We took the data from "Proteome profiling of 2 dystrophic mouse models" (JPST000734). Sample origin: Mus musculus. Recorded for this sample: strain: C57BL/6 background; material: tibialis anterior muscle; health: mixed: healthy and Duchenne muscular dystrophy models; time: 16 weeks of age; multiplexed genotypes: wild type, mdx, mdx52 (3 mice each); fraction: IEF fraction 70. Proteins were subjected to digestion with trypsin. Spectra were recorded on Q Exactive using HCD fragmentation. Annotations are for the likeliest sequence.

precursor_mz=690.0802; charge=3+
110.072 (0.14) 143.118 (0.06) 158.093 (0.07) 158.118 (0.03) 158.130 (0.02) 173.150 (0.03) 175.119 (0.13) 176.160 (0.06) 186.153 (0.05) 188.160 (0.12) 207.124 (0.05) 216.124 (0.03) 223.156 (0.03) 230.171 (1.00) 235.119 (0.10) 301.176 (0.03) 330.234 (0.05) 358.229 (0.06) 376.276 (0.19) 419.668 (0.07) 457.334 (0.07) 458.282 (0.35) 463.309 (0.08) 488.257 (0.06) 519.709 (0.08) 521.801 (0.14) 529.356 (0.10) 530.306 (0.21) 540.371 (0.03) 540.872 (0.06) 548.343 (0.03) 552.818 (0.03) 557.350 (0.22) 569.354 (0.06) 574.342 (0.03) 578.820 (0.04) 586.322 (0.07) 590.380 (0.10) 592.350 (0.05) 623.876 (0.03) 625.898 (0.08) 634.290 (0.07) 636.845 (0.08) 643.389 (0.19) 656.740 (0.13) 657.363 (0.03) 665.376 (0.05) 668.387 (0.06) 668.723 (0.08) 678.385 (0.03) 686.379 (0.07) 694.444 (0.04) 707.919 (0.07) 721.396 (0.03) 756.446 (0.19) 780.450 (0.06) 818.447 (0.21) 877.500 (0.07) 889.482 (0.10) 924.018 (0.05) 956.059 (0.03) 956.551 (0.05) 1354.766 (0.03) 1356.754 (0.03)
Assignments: y(2)-H2O^2+ 223.156 | tag ion 230.171 | y(1) 376.276 | b(1) 458.282 | y(2) 463.309 | a(2) 529.356 | b(2) 557.350 | y(3)-H2O 574.342 | b(6)^2+ 590.380 | y(3) 592.350 | y(7)^2+ 623.876 | b(7)^2+ 625.898 | int PPAK[TMT6plex]A 694.444 | y(9)^2+ 707.919 | y(4) 721.396 | y(10)^2+ 756.446 | y(5) 818.447 | y(6) 889.482
Peptide: [TMT6plex]-K[Succinyl]VPPAK[TMT6plex]APEESK[TMT6plex] [probable]
Theoretical neutral mass: 2067.2184 Da; Share of listed intensity explained: 49%; Bonds covered: 10 of 11; Protein's organism: Mus musculus; Observed mass: 2067.219 Da; Stretches of unproven order: P4-A5